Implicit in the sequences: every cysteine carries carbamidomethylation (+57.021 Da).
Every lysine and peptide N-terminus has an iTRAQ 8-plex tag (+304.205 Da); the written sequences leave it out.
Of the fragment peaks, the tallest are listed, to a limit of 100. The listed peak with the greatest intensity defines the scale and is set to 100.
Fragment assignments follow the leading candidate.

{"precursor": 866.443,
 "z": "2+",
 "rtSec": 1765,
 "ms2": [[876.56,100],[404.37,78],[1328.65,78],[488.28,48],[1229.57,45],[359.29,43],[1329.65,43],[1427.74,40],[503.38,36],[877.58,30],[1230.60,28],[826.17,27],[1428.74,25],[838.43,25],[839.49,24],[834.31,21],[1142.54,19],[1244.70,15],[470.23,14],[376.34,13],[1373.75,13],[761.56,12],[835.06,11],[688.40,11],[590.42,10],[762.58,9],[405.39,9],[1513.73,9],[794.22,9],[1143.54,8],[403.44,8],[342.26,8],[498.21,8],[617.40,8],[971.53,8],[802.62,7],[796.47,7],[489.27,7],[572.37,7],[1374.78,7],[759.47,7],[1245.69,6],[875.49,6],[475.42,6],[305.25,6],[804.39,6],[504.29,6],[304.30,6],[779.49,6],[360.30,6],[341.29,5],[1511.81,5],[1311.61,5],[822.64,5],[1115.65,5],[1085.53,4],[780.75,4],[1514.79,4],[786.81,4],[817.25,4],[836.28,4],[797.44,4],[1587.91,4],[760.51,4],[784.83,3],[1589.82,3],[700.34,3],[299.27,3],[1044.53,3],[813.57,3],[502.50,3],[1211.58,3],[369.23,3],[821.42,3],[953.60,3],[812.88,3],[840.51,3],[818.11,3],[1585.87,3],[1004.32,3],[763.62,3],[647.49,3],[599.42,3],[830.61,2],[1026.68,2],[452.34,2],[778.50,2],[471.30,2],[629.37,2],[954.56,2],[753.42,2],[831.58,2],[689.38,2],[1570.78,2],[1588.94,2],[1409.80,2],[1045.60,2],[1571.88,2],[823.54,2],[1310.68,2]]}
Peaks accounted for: y3 +PSR (359.29); y4 +E (488.28); y5 +E (617.40); y6 +A (688.40); y7 +A (759.47); y9 +DP (971.53); y10 +N (1085.53); y11 +G (1142.54); y12 +S (1229.57); y13 +V (1328.65); b1 +V (404.37); b2 +V (503.38); b3 +S (590.42); b4 +G (647.49); b5 +N (761.56); b6 +D (876.56); b8 +PA (1044.53); b9 +A (1115.65); b10 +E (1244.70); b11 +E (1373.75); y3-18 (341.29); y3-17 (342.26); y4-18 (470.23); y5-18 (599.42); y8-18 (838.43); y12-18 (1211.58); y13-18 (1310.68); y13-17 (1311.61); b4-18 (629.37); b8-18 (1026.68); a1 (376.34); a2 (475.42); y3 isotope (360.30); b1 isotope (405.39); y4 isotope (489.27); b2 isotope (504.29); y6 isotope (689.38); y7 isotope (760.51); b6 isotope (877.58); b8 isotope (1045.60); y11 isotope (1143.54); y12 isotope (1230.60); b10 isotope (1245.69); y13 isotope (1329.65); b11 isotope (1374.78)
Possible sequences:
- VVSGNDPAAEEPSR	99%
Modifications: only the fixed ones
Elemental formula: C65[13C]7H118N21[15N]O27
Theoretical neutral mass: 1730.8742 Da
Share of listed intensity explained: 69%
Bonds covered: 11 of 13
Protein match: Microtubule-associated protein 1B (Map1b, P15205)
Location: 2379-2392
Observed mass: 1730.871 Da
Termini: one end was not made by the enzyme
Order not shown by the fragments: P12-R14

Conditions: The sample material stems from Rattus rattus. The sample: material: INS-1E insulinoma cells; strain: INS-1E. Digested with trypsin. Instrument and fragmentation method: LTQ Orbitrap Velos, CID. The fragment scans are low resolution (about ±0.5 m/z).